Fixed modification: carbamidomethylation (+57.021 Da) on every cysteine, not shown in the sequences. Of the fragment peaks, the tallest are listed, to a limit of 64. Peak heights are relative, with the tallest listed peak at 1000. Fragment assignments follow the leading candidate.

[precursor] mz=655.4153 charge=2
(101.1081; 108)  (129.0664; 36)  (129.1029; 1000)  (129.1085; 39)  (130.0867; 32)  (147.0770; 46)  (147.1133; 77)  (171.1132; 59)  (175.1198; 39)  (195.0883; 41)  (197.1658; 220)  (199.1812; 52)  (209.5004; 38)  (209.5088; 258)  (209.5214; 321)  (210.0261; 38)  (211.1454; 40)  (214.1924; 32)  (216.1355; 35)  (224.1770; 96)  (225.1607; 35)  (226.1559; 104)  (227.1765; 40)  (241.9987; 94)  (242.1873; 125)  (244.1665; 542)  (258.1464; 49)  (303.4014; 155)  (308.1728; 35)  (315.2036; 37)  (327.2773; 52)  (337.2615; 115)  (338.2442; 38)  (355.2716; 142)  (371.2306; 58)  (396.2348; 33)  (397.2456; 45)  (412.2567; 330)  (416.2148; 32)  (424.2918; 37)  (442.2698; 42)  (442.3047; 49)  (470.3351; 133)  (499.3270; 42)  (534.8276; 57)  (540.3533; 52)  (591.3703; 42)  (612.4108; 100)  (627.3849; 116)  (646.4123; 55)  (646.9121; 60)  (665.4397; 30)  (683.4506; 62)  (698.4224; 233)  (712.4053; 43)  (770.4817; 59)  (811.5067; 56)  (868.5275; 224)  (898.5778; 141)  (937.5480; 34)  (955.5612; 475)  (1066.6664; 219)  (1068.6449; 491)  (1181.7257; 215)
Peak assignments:
101.1081	a1
129.1029	y1-H2O
130.0867	y1-NH3
147.1133	y1
171.1132	int GL
199.1812	int LL-CO
214.1924	a2
216.1355	int SK
224.1770	b2-H2O
225.1607	b2-NH3
226.1559	y2-H2O
227.1765	int LL
242.1873	b2
244.1665	y2
258.1464	int LSG
315.2036	y3
327.2773	a3
337.2615	b3-H2O
338.2442	b3-NH3
355.2716	b3
371.2306	int LLSG
412.2567	y4
424.2918	b4-H2O
442.3047	b4
499.3270	b5
534.8276	y11^2
540.3533	y5
591.3703	y12^2
612.4108	b6
627.3849	y6
646.4123	p-H2O^2
646.9121	p-H2O^2 M+1
665.4397	b7-H2O
683.4506	b7
698.4224	y7
770.4817	b8
811.5067	y8
868.5275	y9
898.5778	b9
937.5480	y10-H2O
955.5612	y10
1066.6664	b11
1068.6449	y11
1181.7257	y12
Possible identities:
  KLLSGLASKPAPK (0.99)
Modifications: none
Backbone bonds with an ion: 12 of 12
Source protein: Succinate dehydrogenase [ubiquinone] iron-sulfur subunit, mitochondrial (SdhB, P21914)
Precursor neutral mass: 1308.816 Da

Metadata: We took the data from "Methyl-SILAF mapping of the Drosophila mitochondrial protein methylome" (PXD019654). The sample analysed here came from Drosophila melanogaster. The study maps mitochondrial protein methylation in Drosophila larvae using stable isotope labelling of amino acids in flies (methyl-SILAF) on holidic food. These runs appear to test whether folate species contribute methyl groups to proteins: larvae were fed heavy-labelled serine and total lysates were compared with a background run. Proteolysis was carried out with trypsin. Fragmentation was carried out by HCD.